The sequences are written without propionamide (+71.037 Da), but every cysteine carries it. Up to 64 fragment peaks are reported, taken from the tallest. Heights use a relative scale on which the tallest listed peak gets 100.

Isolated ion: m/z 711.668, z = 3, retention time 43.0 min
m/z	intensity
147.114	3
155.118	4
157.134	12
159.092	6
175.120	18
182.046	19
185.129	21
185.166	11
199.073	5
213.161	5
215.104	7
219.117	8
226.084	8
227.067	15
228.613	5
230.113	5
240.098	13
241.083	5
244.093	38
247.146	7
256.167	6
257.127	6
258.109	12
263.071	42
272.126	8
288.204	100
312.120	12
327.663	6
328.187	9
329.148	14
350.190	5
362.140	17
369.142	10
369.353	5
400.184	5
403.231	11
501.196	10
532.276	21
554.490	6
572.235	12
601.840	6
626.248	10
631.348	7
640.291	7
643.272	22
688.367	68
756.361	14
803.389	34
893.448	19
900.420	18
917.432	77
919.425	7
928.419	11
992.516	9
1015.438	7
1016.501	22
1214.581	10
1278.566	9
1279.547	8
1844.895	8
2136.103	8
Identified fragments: y1 +R (175.12); y2 +L (288.20); y3 +D (403.23); y4 +E (532.28); y5 +V (631.35); y6 +G (688.37); y7 +D (803.39); y8 +N (917.43); y9 +V (1016.50); y11 +DM[Oxidation] (1278.57); b2 +DQ (244.09); b4 +QE (501.20); b5 +A (572.24); b6 +A (643.27); b7 +L (756.36); y8-NH3 (900.42); b2-H2O (226.08); b2-NH3 (227.07); b6-NH3 (626.25); internal AL-CO (157.13); internal AL (185.13); internal LV-CO (185.17); internal LV (213.16); internal VD (215.10); internal QE-CO (230.11); internal QE-H2O (240.10); internal AAL (256.17); internal QQ (257.13); internal QE (258.11); internal DM[Oxidation] (263.07); internal EAA (272.13); internal LVD (328.19); internal QEA (329.15); internal VDM[Oxidation] (362.14); internal QEAA (400.18)
Sequences that fit: {"DQQEAALVDM[Oxidation]VNDGVEDLR": 0.99}
Molecular formula: C86H141N25O36S | Intensity explained: 77% | Bonds covered: 15 of 18 | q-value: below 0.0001 | Protein match: Glutathione S-transferase P (GSTP1, P09211) | Residues the ladder does not order: D1-Q2, Q3-E4, D9-M10

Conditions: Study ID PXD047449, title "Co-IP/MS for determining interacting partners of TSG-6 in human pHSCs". Species sampled: Homo sapiens. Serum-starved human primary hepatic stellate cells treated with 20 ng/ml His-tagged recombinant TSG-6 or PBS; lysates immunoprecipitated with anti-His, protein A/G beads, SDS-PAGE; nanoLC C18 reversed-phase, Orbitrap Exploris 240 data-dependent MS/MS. Conditions of this sample: material: primary hepatic stellate cells; treatment: recombinant His-tagged TSG-6; time: 2 h; extract: anti-His tag co-immunoprecipitation. enzyme=trypsin. Peptide fragmentation: HCD.